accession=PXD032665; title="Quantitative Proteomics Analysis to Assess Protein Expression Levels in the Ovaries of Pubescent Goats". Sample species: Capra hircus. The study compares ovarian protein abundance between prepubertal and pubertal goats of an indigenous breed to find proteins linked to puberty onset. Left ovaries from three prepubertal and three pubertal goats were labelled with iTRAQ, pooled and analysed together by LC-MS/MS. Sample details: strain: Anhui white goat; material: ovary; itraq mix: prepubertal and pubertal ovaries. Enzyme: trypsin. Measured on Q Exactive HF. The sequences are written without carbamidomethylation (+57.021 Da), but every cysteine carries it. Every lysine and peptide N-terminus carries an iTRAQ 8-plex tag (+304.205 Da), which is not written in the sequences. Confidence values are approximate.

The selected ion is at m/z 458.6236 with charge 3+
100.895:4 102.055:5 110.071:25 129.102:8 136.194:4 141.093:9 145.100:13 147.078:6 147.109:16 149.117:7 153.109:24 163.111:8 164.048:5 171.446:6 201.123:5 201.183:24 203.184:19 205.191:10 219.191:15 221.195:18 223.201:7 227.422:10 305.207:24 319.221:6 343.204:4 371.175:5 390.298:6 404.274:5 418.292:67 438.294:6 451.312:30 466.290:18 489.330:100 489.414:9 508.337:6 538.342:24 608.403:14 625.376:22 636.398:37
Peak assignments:
201.12: internal LS
305.21: intact tag
390.30: a1+
418.29: b1+
451.31: y1+
489.33: b2+
538.34: y2+
608.40: a3+
625.38: y3+
636.40: b3+
Match: LAFLSSK
Conf.: firm
Also possible: -
Modified residues: only the fixed ones; Elemental formula: C50[13C]14H108N14[15N]2O16; Precursor error: -3.6 ppm; Share of listed intensity explained: 52%; Backbone bonds with an ion: 6 of 6; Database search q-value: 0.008; Order not fixed by the main ion series: none